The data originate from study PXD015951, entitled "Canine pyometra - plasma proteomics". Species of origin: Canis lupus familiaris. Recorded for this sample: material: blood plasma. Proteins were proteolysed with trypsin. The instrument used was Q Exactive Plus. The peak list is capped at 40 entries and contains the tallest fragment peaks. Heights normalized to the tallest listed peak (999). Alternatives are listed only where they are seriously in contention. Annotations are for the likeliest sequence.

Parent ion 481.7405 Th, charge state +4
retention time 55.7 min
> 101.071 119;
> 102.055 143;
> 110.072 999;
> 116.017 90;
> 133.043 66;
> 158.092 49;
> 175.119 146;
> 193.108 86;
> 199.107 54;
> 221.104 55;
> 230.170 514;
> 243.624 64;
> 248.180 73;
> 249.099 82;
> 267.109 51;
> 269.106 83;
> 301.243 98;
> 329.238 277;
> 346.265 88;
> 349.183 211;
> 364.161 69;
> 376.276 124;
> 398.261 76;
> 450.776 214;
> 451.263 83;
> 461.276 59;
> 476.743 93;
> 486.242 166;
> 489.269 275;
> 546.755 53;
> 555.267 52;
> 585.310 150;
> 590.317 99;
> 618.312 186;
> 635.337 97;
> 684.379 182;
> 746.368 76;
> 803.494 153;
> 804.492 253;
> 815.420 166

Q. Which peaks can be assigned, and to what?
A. {"y1": 175.119, "y3": 349.183, "y4": 486.242, "y4^2": 243.624, "y5": 585.310, "y6": 684.379, "y7": 815.420, "y8^2": 476.743, "b1": 329.238, "b2": 489.269, "b3": 618.312, "b4": 746.368, "b7^2": 555.267, "y1-NH3": 158.092, "b7-NH3^2": 546.755, "a1": 301.243, "a2": 461.276, "a3": 590.317, "EH-H2O internal": 249.099, "EH internal": 267.109, "HM internal": 269.106, "PEH internal": 364.161, "imm(Q)": 101.071, "imm(E)": 102.055, "imm(H)": 110.072, "imm(C(cam))": 133.043, "tag ion": 230.170}

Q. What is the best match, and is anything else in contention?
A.
1) (+229.16)-VC(+57.02)EQPEHMVVHSSR | high, 99%